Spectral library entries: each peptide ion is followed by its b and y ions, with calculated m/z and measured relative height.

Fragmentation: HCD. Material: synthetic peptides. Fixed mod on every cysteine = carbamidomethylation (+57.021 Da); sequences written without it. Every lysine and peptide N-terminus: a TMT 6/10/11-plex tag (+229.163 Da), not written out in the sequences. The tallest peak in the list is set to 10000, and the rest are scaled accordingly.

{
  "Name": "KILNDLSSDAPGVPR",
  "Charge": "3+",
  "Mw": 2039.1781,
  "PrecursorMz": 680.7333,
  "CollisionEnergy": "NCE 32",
  "mzs": [175.119, 263.161, 272.172, 294.218, 350.760, 407.302, 428.262, 464.323, 521.837, 525.314, 578.379, 587.428, 596.352, 621.895, 665.411, 700.512, 711.378, 722.924, 758.443, 798.410, 835.480, 885.014, 885.442, 933.540, 998.527, 1042.666, 1113.553, 1227.596, 1340.680],
  "intensities": [300, 300, 800, 600, 1200, 1801, 200, 1000, 10000, 1500, 2400, 200, 5498, 1600, 500, 100, 400, 6899, 1700, 600, 800, 300, 1200, 200, 1100, 100, 200, 400, 200],
  "assignment": ["y1", "y5++", "y2", "b1++", "b2++", "b3++", "y4", "b4++", "b5++", "y5", "b6++", "b1", "y6", "b7++", "b8++", "b2", "y7", "b9++", "b10++", "y8", "b12++", "b13++", "y9", "b14++", "y10", "b5", "y11", "y12", "y13"]
}

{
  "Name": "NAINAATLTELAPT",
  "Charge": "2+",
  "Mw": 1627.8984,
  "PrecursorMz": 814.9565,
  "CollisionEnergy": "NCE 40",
  "mzs": [120.066, 217.118, 288.155, 344.213, 415.250, 528.334, 642.377, 713.414, 784.451, 885.499, 998.583, 1099.631, 1228.673],
  "intensities": [100, 10000, 400, 900, 3000, 3201, 5498, 5298, 6499, 3899, 800, 500, 700],
  "assignment": ["y1", "y2", "y3", "b1", "b2", "b3", "b4", "b5", "b6", "b7", "b8", "b9", "b10"]
}

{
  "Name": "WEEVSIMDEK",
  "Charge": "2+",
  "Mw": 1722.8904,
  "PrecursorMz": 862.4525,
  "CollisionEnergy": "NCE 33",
  "mzs": [376.276, 416.250, 505.318, 545.292, 620.345, 674.335, 751.386, 773.403, 860.435, 864.470, 951.502, 973.519, 1050.570, 1104.560, 1179.613, 1219.587, 1308.655, 1348.629],
  "intensities": [4500, 3201, 10000, 3899, 1801, 5498, 3201, 3999, 3401, 1400, 4099, 1700, 2400, 1000, 1600, 3401, 1600, 600],
  "assignment": ["y1", "b1", "y2", "b2", "y3", "b3", "y4", "b4", "b5", "y5", "y6", "b6", "y7", "b7", "y8", "b8", "y9", "b9"]
}

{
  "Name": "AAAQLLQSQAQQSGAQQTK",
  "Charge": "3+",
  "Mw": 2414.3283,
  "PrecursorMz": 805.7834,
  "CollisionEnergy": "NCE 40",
  "mzs": [301.207, 372.244, 376.276, 443.282, 477.323, 571.340, 605.382, 684.424, 733.441, 797.508, 804.478, 861.499, 925.567, 948.531, 1012.599, 1076.590, 1140.657, 1204.648, 1211.695],
  "intensities": [1200, 1400, 3401, 2600, 3000, 10000, 1801, 7900, 900, 3799, 600, 1300, 1500, 1500, 400, 400, 300, 200, 200],
  "assignment": ["b1", "b2", "y1", "b3", "y2", "b4", "y3", "b5", "y4", "b6", "y5", "y6", "b7", "y7", "b8", "y8", "b9", "y9", "b10"]
}

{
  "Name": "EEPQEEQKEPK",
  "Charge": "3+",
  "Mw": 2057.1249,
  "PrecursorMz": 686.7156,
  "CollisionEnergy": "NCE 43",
  "mzs": [359.213, 376.276, 473.328, 480.318, 488.255, 544.347, 602.371, 673.390, 713.367, 728.888, 785.946, 793.409, 842.409, 850.467, 971.452],
  "intensities": [5698, 2300, 10000, 700, 7500, 1200, 1500, 900, 1500, 1500, 3601, 2000, 1801, 700, 900],
  "assignment": ["b1", "y1", "y2", "y4++", "b2", "y5++", "y3", "y7++", "b4", "b8++", "y9++", "b9++", "b5", "y10++", "b6"]
}

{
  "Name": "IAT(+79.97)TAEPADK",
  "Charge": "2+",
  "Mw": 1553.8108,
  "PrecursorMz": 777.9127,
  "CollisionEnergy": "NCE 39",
  "mzs": [343.254, 376.276, 414.291, 491.303, 562.340, 659.393, 767.390, 788.435, 859.472, 896.433, 960.520],
  "intensities": [6201, 10000, 3401, 1600, 500, 8501, 100, 1100, 900, 300, 1000],
  "assignment": ["b1", "y1", "b2", "y2", "y3", "y4", "b5", "y5", "y6", "b6", "y7"]
}

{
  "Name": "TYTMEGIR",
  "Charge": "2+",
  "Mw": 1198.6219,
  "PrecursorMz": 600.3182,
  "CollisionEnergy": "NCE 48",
  "mzs": [175.119, 288.203, 331.218, 345.224, 474.267, 494.281, 595.329, 605.308, 706.355, 726.369, 855.412, 869.419, 912.433],
  "intensities": [10000, 500, 4199, 4299, 500, 3701, 6099, 700, 400, 2100, 900, 400, 600],
  "assignment": ["y1", "y2", "b1", "y3", "y4", "b2", "b3", "y5", "y6", "b4", "b5", "y7", "b6"]
}

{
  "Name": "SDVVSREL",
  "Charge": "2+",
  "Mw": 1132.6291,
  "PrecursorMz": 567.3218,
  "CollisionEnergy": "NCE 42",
  "mzs": [132.102, 261.145, 317.202, 417.246, 432.229, 437.253, 501.775, 504.278, 531.298, 603.346, 630.366, 702.414, 717.398, 817.441],
  "intensities": [1000, 300, 1200, 500, 10000, 2900, 1200, 900, 9199, 900, 5098, 4199, 1600, 900],
  "assignment": ["y1", "y2", "b1", "y3", "b2", "b6++", "b7++", "y4", "b3", "y5", "b4", "y6", "b5", "y7"]
}

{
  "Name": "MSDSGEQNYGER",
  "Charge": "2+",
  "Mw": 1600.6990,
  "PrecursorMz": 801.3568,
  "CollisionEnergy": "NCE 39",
  "mzs": [175.119, 304.162, 448.243, 524.246, 563.270, 621.255, 638.289, 650.302, 707.323, 766.348, 836.366, 895.390, 952.412, 964.424, 1039.444, 1078.467, 1154.471, 1241.531, 1298.552],
  "intensities": [8198, 400, 1400, 1600, 10000, 1801, 1100, 1801, 2900, 3501, 5601, 500, 1300, 3000, 9902, 3301, 1200, 4600, 700],
  "assignment": ["y1", "y2", "b2", "y4", "b3", "y11++", "y5", "b4", "b5", "y6", "b6", "y7", "y8", "b7", "y9", "b8", "y10", "b9", "b10"]
}

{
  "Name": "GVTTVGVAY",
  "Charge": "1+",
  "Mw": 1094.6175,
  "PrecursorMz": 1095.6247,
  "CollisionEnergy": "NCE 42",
  "mzs": [182.081, 253.118, 287.192, 386.260, 487.308, 588.355, 687.424, 744.445, 843.514],
  "intensities": [300, 200, 10000, 8398, 8501, 6201, 1600, 2400, 100],
  "assignment": ["y1", "y2", "b1", "b2", "b3", "b4", "b5", "b6", "b7"]
}

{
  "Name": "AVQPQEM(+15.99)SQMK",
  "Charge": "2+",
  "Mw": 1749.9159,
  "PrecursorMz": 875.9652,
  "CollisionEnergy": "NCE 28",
  "mzs": [301.207, 376.276, 400.276, 507.316, 528.334, 612.302, 625.387, 635.375, 676.331, 722.407, 725.865, 753.446, 869.442, 882.488, 998.485, 1029.524, 1223.596, 1244.614, 1351.655, 1375.655, 1450.723],
  "intensities": [2500, 1801, 4099, 900, 10000, 1300, 100, 500, 300, 800, 100, 600, 700, 800, 300, 100, 3000, 100, 600, 100, 200],
  "assignment": ["b1", "y1", "b2", "y2", "b3", "y8++", "b4", "y3", "y9++", "y4", "y10++", "b5", "y5", "b6", "y6", "b7", "y8", "b9", "y9", "b10", "y10"]
}

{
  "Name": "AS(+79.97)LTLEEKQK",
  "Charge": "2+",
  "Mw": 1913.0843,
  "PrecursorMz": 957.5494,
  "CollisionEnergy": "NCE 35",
  "mzs": [301.207, 376.276, 468.206, 504.334, 616.884, 667.408, 723.950, 861.592, 924.464, 990.635, 1119.677, 1232.761, 1333.809, 1446.893],
  "intensities": [10000, 8901, 1600, 4900, 1600, 1700, 2300, 6099, 1000, 6099, 4099, 4199, 4399, 3201],
  "assignment": ["b1", "y1", "b2", "y2", "y6++", "y7++", "y8++", "y3", "b6", "y4", "y5", "y6", "y7", "y8"]
}